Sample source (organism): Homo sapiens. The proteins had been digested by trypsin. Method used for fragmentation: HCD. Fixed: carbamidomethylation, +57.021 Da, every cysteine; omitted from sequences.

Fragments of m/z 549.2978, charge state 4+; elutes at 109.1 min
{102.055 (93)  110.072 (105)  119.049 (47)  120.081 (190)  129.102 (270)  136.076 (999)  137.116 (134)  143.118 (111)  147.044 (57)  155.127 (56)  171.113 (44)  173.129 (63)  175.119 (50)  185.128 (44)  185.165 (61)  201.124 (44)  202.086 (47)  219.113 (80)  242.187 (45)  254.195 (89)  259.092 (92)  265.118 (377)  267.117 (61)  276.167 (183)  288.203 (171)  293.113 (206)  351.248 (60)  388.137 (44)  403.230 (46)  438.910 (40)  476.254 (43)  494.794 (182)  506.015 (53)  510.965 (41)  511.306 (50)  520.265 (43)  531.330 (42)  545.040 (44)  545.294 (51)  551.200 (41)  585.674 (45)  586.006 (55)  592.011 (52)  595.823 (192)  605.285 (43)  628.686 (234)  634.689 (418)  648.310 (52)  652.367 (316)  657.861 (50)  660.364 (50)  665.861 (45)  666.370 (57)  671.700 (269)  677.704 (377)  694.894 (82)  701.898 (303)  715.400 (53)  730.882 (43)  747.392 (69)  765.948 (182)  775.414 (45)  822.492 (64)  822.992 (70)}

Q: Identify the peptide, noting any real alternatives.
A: YEEEIKLLSDKLKEAETR
Confidence: secure, 99%

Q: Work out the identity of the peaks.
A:
136.08	Imm-Y
634.69	y16+++
265.12	a2
677.70	y17+++
701.90	y12++
293.11	b2
276.17	y2
765.95	y13++
102.06	Imm-E
259.09	int(EE)
822.99	y14++ iso1
822.49	y14++
173.13	int(LS-CO)
545.29	y9++
175.12	y1
242.19	int(IK)
388.14	int(EEE)
545.04	p-NH3++++
201.12	int(LS)
605.29	y5
551.20	b4
510.97	y13+++

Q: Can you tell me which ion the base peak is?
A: What appears at m/z 136.076 is Imm-Y, namely the immonium ion of tyrosine.

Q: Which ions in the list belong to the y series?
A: y1, y2, y5, y9, y12, y13, y14, y16 and y17.

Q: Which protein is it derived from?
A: Tropomyosin alpha-4 chain (TPM4, P67936), residues 185 to 202.